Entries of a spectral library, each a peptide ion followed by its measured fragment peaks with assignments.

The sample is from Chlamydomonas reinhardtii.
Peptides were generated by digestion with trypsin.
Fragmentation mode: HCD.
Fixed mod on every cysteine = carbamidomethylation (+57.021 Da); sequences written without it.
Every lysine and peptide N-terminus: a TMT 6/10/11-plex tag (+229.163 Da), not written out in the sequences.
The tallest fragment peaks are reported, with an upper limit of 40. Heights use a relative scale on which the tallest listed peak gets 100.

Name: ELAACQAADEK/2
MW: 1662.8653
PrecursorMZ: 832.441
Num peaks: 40
114.110 5
140.995 4
143.934 6
173.148 7
175.118 11
188.159 5
230.169 100 intact tag
244.351 5
244.362 4
256.723 5
326.908 5
331.216 18 a1
359.211 55 b1
376.274 65 y1
444.300 7 a2
472.294 32 b2
505.315 59 y2
543.331 48 b3
614.368 24 b4
620.342 19 y3
691.381 6 y4
746.404 7 a5
762.417 22 y5
768.397 18
774.401 9 b5
874.468 6
902.457 17 b6
946.030 5
946.145 6
973.493 18 b7
1050.505 10 y7
1121.539 21 y8
1149.168 5
1159.558 30 b9
1192.575 19 y9
1305.661 11 y10
1505.740 7
1506.731 9
1508.740 10
1567.342 5
ID confidence: high

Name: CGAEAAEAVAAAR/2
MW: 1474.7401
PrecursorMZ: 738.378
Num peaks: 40
112.087 7 imm R-NH3
145.049 21
158.091 14 y1-NH3
159.065 38
175.118 54 y1
177.075 100
230.169 94 intact tag
301.206 18
322.185 6
362.204 17 a1
376.274 29
390.199 14 b1
395.190 17
447.222 7 b2
459.710 25
495.228 11
502.183 13
518.257 14 b3
533.290 30
558.336 24 y6
633.411 19
647.299 27 b4
689.388 45
698.395 31
718.334 24 b5
729.372 11 precursor-H2O^2
745.369 6
789.371 16 b6
829.451 22 y9
845.488 13
918.414 28 b7
958.494 11 y10
989.451 46 b8
1086.548 25 y12
1088.523 11 b9
1159.553 12 b10
1246.578 25
1317.620 23
1318.615 51
1321.615 26
ID confidence: high

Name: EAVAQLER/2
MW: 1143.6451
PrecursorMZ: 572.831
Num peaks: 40
110.071 9
112.087 10 imm R-NH3
133.042 8
155.081 11
158.092 17 y1-NH3
175.118 100 y1
179.090 11
200.102 10 internal AQ
230.169 74 intact tag
269.123 10
276.064 23
301.242 16
329.237 17
331.216 9 a1
359.211 23 b1
376.274 47
430.248 26 b2
473.326 32
529.316 38 b3
541.316 17
542.758 12
563.298 10
563.769 49
570.379 22
600.353 45 b4
602.369 23
616.340 10 y5
617.379 9
700.415 9 a5
715.406 9 y6
728.412 58 b5
786.444 25 y7
841.493 8 b6
915.485 10
948.448 11
970.421 10
970.525 9
986.523 20
987.524 60
989.532 23
ID confidence: high

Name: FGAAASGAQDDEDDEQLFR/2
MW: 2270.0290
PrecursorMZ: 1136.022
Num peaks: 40
120.080 13 imm F
158.092 10 y1-NH3
175.118 44 y1
188.159 9
230.169 100 intact tag
305.160 13 y2-NH3
322.186 11 y2
349.242 25 a1
377.237 30 b1
434.258 35 b2
435.268 8 y3
477.301 27 a3
505.296 58 b3
548.337 14 a4
563.328 29 y4
576.332 59 b4
647.370 32 b5
692.370 71 y5
734.397 16 b6
791.429 14 b7
807.396 48 y6
862.459 14 b8
923.428 10
990.519 10 b9
1051.467 30 y8
1105.543 12 b10
1106.547 13 b10 iso1
1127.516 12
1166.492 30 y9
1220.566 12 b11
1221.573 13 b11 iso1
1538.635 14
1580.669 13
1625.681 15
1696.701 13
1767.743 11
1895.802 13
2042.859 9
2113.893 10
2114.903 23
ID confidence: high